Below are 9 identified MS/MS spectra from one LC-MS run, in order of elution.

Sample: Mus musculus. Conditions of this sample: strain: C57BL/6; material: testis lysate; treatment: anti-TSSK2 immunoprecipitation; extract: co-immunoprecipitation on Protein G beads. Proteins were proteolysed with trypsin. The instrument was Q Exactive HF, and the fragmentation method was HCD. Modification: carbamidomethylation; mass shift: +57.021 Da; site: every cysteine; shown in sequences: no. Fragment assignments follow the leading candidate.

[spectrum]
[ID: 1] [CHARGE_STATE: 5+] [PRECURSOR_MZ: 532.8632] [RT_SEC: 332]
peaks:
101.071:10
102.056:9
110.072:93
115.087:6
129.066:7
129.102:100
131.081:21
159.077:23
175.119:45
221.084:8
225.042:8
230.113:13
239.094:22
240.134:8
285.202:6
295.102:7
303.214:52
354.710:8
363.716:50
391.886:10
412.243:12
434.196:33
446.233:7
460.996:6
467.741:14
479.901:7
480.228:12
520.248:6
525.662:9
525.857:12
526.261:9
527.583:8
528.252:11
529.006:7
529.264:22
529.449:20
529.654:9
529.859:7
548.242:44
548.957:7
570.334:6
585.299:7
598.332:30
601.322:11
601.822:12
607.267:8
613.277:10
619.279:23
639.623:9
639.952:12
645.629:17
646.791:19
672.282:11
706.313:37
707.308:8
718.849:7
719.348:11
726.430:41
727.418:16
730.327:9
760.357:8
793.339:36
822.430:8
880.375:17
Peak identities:
- y1 +R, 175.12
- y4 +GSD, 434.20
- y5 +N, 548.24
- y6 +A, 619.28
- y7 +S, 706.31
- y8 +S, 793.34
- y9 +S, 880.38
- y14 2+, 730.33
- y18 3+, 613.28
- y19 3+ +P, 645.63
- y22 3+ +SEK, 760.36
- b2 +RK, 285.20
- b5 +PSE, 598.33
- b6 +K, 726.43
- b6 2+, 363.72
- b7 2+ +P, 412.24
- b11 2+, 601.32
- b15 2+, 822.43
- y13-NH3 2+, 672.28
- b6-H2O 2+, 354.71
- a5, 570.33
- prec-H2O 5+, 529.26
- internal SA-CO, 131.08
- internal SA, 159.08
- immonium Q, 101.07
- immonium E, 102.06
- immonium H, 110.07
- b11 2+ isotope, 601.82
Likeliest peptide: RKPSEKPPGSHVQSQHSSSANGSDR [99%]
Molecular formula: C107H174N40O40
Calculated mass: 2659.2811 Da
Protein match: DNA-binding protein SMUBP-2 (Ighmbp2, P40694)
Residues: 693-717

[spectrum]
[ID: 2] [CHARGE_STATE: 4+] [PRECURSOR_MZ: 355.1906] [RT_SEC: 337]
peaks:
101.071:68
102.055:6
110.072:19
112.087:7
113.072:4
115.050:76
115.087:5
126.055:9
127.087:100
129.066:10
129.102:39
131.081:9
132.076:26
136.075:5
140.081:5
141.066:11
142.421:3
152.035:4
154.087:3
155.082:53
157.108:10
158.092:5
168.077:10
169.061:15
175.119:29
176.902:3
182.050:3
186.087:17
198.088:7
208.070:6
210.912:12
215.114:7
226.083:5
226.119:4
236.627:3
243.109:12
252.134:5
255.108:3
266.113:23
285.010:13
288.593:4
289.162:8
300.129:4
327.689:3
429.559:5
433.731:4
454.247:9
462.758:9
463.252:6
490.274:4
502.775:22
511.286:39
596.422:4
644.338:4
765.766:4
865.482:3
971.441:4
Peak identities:
- y1 +R, 175.12
- y2 +N, 289.16
- y7 2+, 462.76
- y8 2+ +P, 511.29
- y12 3+, 454.25
- b2 +GG, 115.05
- b3 +Q, 243.11
- b4 +G, 300.13
- y1-H2O, 157.11
- y1-NH3, 158.09
- y8-NH3 2+, 502.78
- b3-NH3, 226.08
- a3, 215.11
- internal GPP, 252.13
- immonium Q, 101.07
- immonium E, 102.06
- immonium R-NH3, 112.09
Likeliest peptide: GGQGPPPPRRENR [99%]
Molecular formula: C58H96N24O18
Calculated mass: 1416.7334 Da
Protein match: Protein PRRC2A (Prrc2a, Q7TSC1)
Residues: 908-920

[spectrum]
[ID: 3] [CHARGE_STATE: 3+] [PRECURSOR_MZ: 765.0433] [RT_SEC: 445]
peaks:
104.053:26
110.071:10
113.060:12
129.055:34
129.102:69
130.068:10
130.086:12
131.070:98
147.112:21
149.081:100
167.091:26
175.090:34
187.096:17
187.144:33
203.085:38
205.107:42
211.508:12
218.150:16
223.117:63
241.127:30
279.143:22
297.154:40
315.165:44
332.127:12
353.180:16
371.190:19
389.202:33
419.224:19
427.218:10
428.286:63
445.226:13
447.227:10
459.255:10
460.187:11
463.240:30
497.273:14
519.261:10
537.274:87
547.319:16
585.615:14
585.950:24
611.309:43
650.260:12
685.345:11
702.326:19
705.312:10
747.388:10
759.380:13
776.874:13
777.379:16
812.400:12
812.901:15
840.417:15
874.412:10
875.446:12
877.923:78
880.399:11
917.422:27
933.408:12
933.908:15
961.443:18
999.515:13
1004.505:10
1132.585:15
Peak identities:
- y1 +K, 147.11
- y2 +A, 218.15
- y4 +PL, 428.29
- y7 +SED, 759.38
- y8 +D, 874.41
- y9 +S, 961.44
- b17 2+, 933.41
- y1-H2O, 129.10
- y1-NH3, 130.09
- y7-H2O 2+, 371.19
- a2, 187.14
- immonium H, 110.07
- b17 2+ isotope, 933.91
Likeliest peptide: TLKGHKHEDGTQSDSEDPLAK [90%]
Molecular formula: C95H153N29O37
Calculated mass: 2292.0982 Da
Protein match: Centrosomal protein of 170 kDa protein B (Cep170b, Q80U49)
Residues: 348-368

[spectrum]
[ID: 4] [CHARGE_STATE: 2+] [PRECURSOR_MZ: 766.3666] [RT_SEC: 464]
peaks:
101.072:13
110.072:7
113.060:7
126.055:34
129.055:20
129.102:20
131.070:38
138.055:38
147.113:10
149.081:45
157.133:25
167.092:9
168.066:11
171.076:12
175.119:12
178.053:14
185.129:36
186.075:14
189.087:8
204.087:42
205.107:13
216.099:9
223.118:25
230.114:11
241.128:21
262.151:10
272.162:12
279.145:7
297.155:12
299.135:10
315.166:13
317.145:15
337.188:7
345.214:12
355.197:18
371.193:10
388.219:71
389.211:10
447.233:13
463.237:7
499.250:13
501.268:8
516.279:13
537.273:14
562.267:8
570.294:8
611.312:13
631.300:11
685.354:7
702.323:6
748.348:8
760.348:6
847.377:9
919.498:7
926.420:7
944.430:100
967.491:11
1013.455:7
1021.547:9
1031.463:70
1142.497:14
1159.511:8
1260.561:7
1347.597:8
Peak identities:
- y1 +K, 147.11
- y4 +PGS, 388.22
- y5 +Q, 516.28
- y6 +D, 631.30
- y7 +E, 760.35
- y8 +S, 847.38
- y9 +P, 944.43
- y10 +S, 1031.46
- y11 +Q, 1159.51
- y12 +T, 1260.56
- y13 +S, 1347.60
- b2 +LA, 185.13
- b3 +S, 272.16
- b5 +TQ, 501.27
- b7 +SP, 685.35
- y1-H2O, 129.10
- y4-NH3, 371.19
- y5-NH3, 499.25
- y9-H2O, 926.42
- y10-H2O, 1013.46
- y11-NH3, 1142.50
- b4-H2O, 355.20
- b6-H2O, 570.29
- a2, 157.13
- internal ST-H2O, 171.08
- internal ST, 189.09
- internal QS, 216.10
- internal TQ, 230.11
- internal STQ-H2O, 299.14
- internal STQ, 317.15
- immonium Q, 101.07
Likeliest peptide: LASTQSPSEDQPGSK [99%]
Molecular formula: C62H102N18O27
Calculated mass: 1530.7162 Da
Protein match: Centrosomal P4.1-associated protein (Cpap, Q569L8)
Residues: 388-402

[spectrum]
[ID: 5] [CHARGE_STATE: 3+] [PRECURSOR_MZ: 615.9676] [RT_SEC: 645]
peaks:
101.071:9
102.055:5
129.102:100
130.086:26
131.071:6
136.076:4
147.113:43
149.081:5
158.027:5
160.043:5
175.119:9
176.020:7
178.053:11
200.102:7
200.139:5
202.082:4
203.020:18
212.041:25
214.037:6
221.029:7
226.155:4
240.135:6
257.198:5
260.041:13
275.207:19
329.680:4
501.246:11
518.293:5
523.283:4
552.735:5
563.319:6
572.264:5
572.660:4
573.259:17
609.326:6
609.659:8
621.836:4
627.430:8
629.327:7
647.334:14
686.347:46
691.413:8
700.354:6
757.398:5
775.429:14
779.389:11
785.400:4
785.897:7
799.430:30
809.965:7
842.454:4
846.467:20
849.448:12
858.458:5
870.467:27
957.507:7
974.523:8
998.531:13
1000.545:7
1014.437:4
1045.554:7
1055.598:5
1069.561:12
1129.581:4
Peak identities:
- y1 +R, 175.12
- y5, 627.43
- y8 +DEE, 1000.55
- y9 +E, 1129.58
- y10 2+ +L, 621.84
- y13 2+ +GEE, 779.39
- b3 +GGS, 202.08
- immonium E, 102.06
Likeliest peptide: GGSSGEELEDEEPVKKR [90%]
Molecular formula: C75H124N22O32
Calculated mass: 1844.8752 Da
Protein match: Hepatoma-derived growth factor-related protein 2 (Hdgfl2, Q3UMU9)
Residues: 364-380

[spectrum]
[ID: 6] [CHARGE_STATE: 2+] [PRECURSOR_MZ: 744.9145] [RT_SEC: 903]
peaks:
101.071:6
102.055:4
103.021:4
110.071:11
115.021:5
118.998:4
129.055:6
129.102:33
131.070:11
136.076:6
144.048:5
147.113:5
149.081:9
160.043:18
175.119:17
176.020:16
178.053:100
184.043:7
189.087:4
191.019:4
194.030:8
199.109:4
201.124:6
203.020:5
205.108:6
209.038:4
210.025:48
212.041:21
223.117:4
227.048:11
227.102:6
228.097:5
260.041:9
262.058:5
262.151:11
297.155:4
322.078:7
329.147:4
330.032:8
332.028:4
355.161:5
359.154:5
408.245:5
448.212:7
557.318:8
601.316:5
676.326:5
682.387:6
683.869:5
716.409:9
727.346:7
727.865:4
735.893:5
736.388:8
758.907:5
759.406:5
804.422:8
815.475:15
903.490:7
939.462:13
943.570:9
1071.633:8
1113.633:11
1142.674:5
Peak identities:
- y1 +R, 175.12
- y6, 716.41
- y7 +V, 815.48
- y7 2+, 408.25
- y8 +K, 943.57
- y9 +Q, 1071.63
- y10 +A, 1142.67
- b3-H2O, 228.10
- b4-H2O, 329.15
- prec-H2O 2+, 735.89
- prec-NH3 2+, 736.39
- immonium Q, 101.07
Likeliest peptide: SSATAQKVQQALTR [90%]
Molecular formula: C61H109N21O22
Calculated mass: 1487.8056 Da
Protein match: Centrosomal protein of 170 kDa protein B (Cep170b, Q80U49)
Residues: 1085-1098

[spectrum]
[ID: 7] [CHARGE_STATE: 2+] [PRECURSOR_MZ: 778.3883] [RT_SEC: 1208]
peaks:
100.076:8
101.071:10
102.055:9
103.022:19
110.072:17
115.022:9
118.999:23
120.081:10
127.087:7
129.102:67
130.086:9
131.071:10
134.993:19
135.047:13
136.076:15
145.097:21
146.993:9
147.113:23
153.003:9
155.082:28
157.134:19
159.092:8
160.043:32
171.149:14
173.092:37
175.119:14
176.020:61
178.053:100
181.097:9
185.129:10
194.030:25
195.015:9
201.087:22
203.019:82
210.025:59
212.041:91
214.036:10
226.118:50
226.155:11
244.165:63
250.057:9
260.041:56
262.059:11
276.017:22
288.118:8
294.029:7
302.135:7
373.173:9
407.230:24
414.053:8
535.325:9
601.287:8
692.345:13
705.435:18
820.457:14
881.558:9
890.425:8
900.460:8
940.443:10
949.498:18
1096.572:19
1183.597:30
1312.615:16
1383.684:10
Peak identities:
- y1 +K, 147.11
- y2 +P, 244.17
- y3 +Y, 407.23
- y4 +K, 535.33
- y6 +GL, 705.44
- y7 +D, 820.46
- y8 +E, 949.50
- y9 +F, 1096.57
- y10 +S, 1183.60
- y12 +AE, 1383.68
- y12 2+, 692.35
- b2 +AT, 173.09
- b4 +AE, 373.17
- b12, 1312.62
- y1-H2O, 129.10
- y1-NH3, 130.09
- y2-H2O, 226.16
- b2-H2O, 155.08
- b3-H2O, 226.12
- a2, 145.10
- internal AES, 288.12
- internal TAE, 302.14
- immonium E, 102.06
- immonium F, 120.08
- immonium Y, 136.08
Likeliest peptide: ATAESFEDGLKYPK [99%]
Molecular formula: C70H106N16O24
Calculated mass: 1554.7566 Da
Protein match: Nuclear receptor corepressor 1 (Ncor1, Q60974)
Residues: 1314-1327

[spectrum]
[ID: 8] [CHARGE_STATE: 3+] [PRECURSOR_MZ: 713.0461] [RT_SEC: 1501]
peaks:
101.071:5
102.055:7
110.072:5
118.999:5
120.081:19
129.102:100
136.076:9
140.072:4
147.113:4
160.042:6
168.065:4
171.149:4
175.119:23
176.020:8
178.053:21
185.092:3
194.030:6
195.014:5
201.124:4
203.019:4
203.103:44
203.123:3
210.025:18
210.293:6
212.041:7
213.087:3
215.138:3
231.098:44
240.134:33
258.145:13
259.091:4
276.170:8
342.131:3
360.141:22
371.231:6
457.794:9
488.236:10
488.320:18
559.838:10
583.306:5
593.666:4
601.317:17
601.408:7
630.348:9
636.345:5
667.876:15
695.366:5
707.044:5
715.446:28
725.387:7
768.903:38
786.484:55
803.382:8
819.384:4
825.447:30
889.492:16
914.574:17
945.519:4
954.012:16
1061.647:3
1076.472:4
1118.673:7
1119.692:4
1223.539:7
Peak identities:
- y1 +R, 175.12
- y4 +SLL, 488.32
- y5 +L, 601.41
- y6 +N, 715.45
- y7 +A, 786.48
- y8 +K, 914.57
- y8 2+, 457.79
- y9 +F, 1061.65
- y10 +G, 1118.67
- y10 2+, 559.84
- y12 2+ +SE, 667.88
- y13 2+ +D, 725.39
- y14 2+ +S, 768.90
- y15 2+ +I, 825.45
- y16 2+ +K, 889.49
- y17 2+ +E, 954.01
- y17 3+, 636.35
- b2 +TE, 231.10
- b3 +E, 360.14
- b4 +K, 488.24
- b5 +I, 601.32
- b7 +SD, 803.38
- b10 +SEG, 1076.47
- b11 +F, 1223.54
- b2-H2O, 213.09
- b3-H2O, 342.13
- b5-H2O, 583.31
- a2, 203.10
- prec-H2O 3+, 707.04
- internal IS, 201.12
- internal EK-H2O, 240.13
- internal EK, 258.15
- internal EE, 259.09
- internal FK, 276.17
- internal EKI, 371.23
- immonium E, 102.06
- immonium F, 120.08
Likeliest peptide: TEEKISDSEGFKANLSLLR [99%]
Molecular formula: C92H153N25O33
Calculated mass: 2136.1063 Da
Protein match: Splicing factor, proline- and glutamine-rich (Sfpq, Q8VIJ6)
Residues: 260-278

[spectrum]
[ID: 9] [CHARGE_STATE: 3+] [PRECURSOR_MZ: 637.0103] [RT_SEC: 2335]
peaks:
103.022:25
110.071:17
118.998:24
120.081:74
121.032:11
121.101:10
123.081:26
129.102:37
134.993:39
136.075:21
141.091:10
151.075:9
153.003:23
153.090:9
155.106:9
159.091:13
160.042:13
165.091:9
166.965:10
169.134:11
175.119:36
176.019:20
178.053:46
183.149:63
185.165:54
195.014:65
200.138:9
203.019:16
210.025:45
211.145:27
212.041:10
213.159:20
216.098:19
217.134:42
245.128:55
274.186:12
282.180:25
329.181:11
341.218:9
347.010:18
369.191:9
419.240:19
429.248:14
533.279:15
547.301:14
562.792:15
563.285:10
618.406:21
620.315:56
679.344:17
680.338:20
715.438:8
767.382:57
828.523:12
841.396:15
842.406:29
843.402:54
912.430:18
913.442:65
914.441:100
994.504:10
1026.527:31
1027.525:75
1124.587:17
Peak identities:
- y1 +R, 175.12
- y3 +PF, 419.24
- y4 +N, 533.28
- y5 +S, 620.32
- y6 +F, 767.38
- y8 +NL, 994.50
- b2 +LV, 213.16
- a2, 185.17
- internal NTL, 329.18
- immonium F, 120.08
Likeliest peptide: LVNTLSSVTNLFSNPFR [90%]
Molecular formula: C86H137N23O26
Calculated mass: 1908.0105 Da
Protein match: 85/88 kDa calcium-independent phospholipase A2 (Pla2g6, P97819)
Residues: 7-23